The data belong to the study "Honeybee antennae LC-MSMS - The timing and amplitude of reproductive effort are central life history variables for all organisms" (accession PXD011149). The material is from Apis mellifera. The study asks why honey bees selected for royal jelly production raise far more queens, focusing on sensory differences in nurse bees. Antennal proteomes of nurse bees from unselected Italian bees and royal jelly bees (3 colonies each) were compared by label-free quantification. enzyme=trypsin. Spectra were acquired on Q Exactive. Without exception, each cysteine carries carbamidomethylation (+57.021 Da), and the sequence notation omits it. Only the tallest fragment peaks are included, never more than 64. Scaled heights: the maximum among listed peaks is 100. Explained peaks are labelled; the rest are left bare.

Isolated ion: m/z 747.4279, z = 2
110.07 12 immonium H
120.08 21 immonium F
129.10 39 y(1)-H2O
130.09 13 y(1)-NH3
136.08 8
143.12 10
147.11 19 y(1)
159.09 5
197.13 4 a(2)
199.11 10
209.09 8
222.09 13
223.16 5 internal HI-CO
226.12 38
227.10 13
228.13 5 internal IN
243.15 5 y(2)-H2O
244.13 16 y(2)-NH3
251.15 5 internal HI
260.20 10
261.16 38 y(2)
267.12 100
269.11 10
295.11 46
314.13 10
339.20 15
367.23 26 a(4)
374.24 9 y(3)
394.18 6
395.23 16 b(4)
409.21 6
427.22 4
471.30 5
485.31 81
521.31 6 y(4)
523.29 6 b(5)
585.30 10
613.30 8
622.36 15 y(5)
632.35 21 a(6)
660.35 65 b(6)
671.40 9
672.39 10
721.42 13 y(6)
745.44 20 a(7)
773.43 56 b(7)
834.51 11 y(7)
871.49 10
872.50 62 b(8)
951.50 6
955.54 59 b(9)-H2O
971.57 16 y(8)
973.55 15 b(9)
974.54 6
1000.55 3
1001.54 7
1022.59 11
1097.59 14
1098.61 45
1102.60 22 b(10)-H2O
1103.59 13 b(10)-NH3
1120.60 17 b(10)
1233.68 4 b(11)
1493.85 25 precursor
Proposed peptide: (pyro)-QIGIQHIVTFINK
Estimated probability: 99%
Other contenders: none found
Mods: cyclisation to pyroglutamate on the N-terminus
Formula: C70H112N18O18
Theoretical neutral mass: 1492.8402 Da
Mass error: +0.7 ppm
Explained intensity: 56%
Bonds covered: 9 of 12
Protein: Elongation factor Tu (408328, A0A7M7R6B3)
Location: 175-187
Species: Apis mellifera
Another precursor seems to contribute: MYVPESLWPQIK/2 at m/z 745.89, with y(2) 260.20, b(2) 295.11, b(3) 394.18, y(4) 485.31, y(8) 1000.55, y(9) 1097.59